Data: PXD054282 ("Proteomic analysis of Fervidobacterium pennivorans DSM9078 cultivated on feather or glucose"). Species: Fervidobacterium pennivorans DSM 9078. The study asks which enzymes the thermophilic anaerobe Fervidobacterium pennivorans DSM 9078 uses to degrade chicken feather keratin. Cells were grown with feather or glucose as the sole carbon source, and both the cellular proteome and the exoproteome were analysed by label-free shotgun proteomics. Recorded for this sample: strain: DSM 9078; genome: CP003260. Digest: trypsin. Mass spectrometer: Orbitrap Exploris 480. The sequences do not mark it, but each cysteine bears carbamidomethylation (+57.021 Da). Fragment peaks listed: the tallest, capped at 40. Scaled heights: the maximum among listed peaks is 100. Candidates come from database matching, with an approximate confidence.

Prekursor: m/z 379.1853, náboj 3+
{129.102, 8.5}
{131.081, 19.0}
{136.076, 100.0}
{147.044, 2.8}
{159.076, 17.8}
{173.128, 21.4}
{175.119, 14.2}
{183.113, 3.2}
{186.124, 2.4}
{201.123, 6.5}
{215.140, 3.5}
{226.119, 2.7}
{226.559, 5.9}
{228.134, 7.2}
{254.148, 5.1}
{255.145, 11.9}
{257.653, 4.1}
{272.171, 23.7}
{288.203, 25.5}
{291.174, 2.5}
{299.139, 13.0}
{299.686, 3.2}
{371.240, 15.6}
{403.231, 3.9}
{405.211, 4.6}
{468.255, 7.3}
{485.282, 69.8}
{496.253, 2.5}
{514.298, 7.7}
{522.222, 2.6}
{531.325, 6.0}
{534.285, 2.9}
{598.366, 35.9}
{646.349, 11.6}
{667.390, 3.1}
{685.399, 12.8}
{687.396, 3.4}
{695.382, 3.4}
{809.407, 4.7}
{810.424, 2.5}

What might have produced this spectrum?
YYYDKDIR (99%)

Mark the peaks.
immonium Y at 136.076, y1 at 175.119, y4-NH3^2 at 257.653, y2 at 288.203, a2 at 299.139, y3 at 403.231, y6^2 at 405.211, y4-NH3 at 514.298, internal-YDKD at 522.222, y4 at 531.325, y5 at 646.349, y6 at 809.407
Further peaks fit a co-eluting peptide: ASLNVPR (2+), giving b2 at 159.076, y2 at 272.171, y3 at 371.240, y4 at 485.282, y5 at 598.366, y6 at 685.399